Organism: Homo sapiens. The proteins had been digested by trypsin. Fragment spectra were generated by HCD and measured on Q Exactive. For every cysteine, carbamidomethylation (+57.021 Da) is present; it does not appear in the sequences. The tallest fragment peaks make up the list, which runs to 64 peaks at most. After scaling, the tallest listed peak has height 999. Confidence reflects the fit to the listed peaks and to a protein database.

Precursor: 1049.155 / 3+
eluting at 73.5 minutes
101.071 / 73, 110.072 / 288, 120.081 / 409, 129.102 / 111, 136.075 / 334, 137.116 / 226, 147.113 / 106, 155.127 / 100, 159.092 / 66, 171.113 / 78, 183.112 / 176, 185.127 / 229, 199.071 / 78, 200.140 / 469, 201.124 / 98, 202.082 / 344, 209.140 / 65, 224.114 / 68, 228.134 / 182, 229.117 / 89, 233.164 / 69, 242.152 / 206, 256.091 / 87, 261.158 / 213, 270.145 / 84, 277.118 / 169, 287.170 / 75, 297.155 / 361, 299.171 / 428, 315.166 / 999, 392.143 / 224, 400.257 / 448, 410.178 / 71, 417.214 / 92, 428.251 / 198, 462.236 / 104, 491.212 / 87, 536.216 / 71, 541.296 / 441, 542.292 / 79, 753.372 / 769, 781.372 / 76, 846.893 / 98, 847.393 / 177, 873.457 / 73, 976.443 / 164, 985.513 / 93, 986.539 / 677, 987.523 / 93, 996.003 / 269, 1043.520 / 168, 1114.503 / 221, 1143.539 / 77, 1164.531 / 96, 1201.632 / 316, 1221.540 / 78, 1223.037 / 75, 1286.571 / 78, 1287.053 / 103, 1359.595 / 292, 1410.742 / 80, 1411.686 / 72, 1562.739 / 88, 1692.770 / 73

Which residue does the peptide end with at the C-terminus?
Arginine (R)

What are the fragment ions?
immonium Q 101.07
immonium F 120.08
b2-H2O+ 183.11
y1+ 185.13
int(NI-CO) 200.14
b2+ 201.12
int(SN) 202.08
int(NI) 228.13
int(VE) 229.12
int(IF-CO) 233.16
int(IF) 261.16
int(FE) 277.12
a3+ 287.17
b3-H2O+ 297.16
y2+ 299.17
b3+ 315.17
int(FED) 392.14
a4+ 400.26
b4+ 428.25
int(SNIF) 462.24
int(FEDV) 491.21
int(VEFC) 536.22
y4+ 541.30
y6+ 753.37
y14++ 781.37
y15++ 846.89
y15++ iso1 847.39
y17++ 976.44
y8+ 986.54
y19++ 1114.50
y10+ 1201.63
y21++ 1221.54
y23++ 1359.60
y15+ 1692.77

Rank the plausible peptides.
{"ISNIFEDVEFCVMSGTDSQPK[Label:13C(6)15N(2)]PDLENR[Label:13C(6)15N(4)]": "99%"}

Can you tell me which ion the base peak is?
The ion b3+ accounts for m/z 315.166: the first 3 residues (ISN), charge 1+.

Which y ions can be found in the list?
y1, y2, y4, y6, y8, y10, y14, y15, y17, y19, y21 and y23.

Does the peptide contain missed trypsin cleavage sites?
No missed sites.

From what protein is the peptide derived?
DNA ligase 4 (LIG4, P49917), residues 655 to 681.